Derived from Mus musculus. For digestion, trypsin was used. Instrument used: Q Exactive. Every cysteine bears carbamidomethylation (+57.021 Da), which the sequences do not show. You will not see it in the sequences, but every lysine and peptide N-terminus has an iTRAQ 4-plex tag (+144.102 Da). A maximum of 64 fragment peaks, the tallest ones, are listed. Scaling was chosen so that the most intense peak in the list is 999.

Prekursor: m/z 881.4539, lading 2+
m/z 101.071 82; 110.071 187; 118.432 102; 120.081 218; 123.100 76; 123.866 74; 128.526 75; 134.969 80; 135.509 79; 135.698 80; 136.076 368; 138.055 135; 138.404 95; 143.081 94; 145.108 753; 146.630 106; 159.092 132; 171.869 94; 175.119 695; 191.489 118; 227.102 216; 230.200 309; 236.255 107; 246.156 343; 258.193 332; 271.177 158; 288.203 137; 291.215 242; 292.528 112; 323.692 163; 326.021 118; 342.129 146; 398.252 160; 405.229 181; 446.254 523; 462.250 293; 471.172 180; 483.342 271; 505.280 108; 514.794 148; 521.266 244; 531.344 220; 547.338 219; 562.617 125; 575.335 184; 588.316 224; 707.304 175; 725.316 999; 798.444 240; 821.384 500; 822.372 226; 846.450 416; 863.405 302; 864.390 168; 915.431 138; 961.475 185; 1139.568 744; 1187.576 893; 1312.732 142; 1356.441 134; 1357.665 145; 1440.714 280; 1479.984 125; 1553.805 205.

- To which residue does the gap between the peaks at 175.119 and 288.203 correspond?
  A residue mass of 113.084, that of leucine or isoleucine (L/I), matches the observed gap of 113.084.

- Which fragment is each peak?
  175.12 = y_1 +R | 288.20 = y_2 +L | 846.45 = y_7 | 961.48 = y_8 +D | 1187.58 = y_10 +PE | 258.19 = b_1 +I | 405.23 = b_2 +M[Oxidation] | 462.25 = b_3 +G | 575.34 = b_4 +I | 271.18 = y_2-NH3 | 1440.71 = y_13-CH4SO | 398.25 = b_3-CH4SO | 230.20 = a_1 | 547.34 = a_4 | 342.13 = int(PED) | 471.17 = int(PEDE) | 101.07 = Q immonium | 145.11 = whole tag

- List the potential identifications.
  IM[Oxidation]GIPEDEQMGLLR - 0.99

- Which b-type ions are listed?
  b1, b2, b3 and b4.

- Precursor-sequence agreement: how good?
  Calc. m/z 881.4534, error +0.6 ppm.